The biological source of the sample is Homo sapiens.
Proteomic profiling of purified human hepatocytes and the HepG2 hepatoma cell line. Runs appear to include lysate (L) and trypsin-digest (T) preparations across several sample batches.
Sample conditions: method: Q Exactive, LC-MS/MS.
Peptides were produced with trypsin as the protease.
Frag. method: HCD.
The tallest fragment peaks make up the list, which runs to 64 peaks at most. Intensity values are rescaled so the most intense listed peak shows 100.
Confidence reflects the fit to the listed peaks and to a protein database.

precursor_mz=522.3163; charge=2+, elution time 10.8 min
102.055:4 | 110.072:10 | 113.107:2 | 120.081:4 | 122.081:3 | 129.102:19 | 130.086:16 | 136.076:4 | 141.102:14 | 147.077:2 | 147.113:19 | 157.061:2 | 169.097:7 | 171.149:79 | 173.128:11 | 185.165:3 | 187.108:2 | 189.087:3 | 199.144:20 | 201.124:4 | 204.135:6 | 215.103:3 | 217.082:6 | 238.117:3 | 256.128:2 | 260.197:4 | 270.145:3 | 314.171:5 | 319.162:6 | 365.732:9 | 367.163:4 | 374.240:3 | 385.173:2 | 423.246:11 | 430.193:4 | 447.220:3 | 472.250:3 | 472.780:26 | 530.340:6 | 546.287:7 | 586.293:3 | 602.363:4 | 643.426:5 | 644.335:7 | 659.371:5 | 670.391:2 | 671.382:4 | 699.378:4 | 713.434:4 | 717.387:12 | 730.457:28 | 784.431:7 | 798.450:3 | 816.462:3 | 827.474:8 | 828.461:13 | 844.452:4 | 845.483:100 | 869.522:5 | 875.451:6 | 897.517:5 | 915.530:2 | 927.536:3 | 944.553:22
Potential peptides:
#1 VVDSIRNLK	0.99
Calculated mass: 1042.6135 Da; Intensity explained: 72%; From protein: Cordon-bleu protein-like 1 (COBLL1, Q53SF7); Location: 502-510; Taxon: Homo sapiens; Precursor neutral mass: 1042.618 Da
Matched peaks: [(147.113, "y1"), (260.197, "y2"), (374.240, "y3"), (530.340, "y4"), (643.426, "y5"), (730.457, "y6"), (365.732, "y6^2"), (845.483, "y7"), (423.246, "y7^2"), (944.553, "y8"), (472.780, "y8^2"), (199.144, "b2"), (314.171, "b3"), (670.391, "b6"), (784.431, "b7"), (897.517, "b8"), (129.102, "y1-H2O"), (130.086, "y1-NH3"), (713.434, "y6-NH3"), (827.474, "y7-H2O"), (828.461, "y7-NH3"), (171.149, "a2"), (869.522, "a8"), (173.128, "internal-SI-CO"), (187.108, "internal-VD-CO"), (201.124, "internal-SI"), (215.103, "internal-VD"), (472.250, "internal-DSIR")]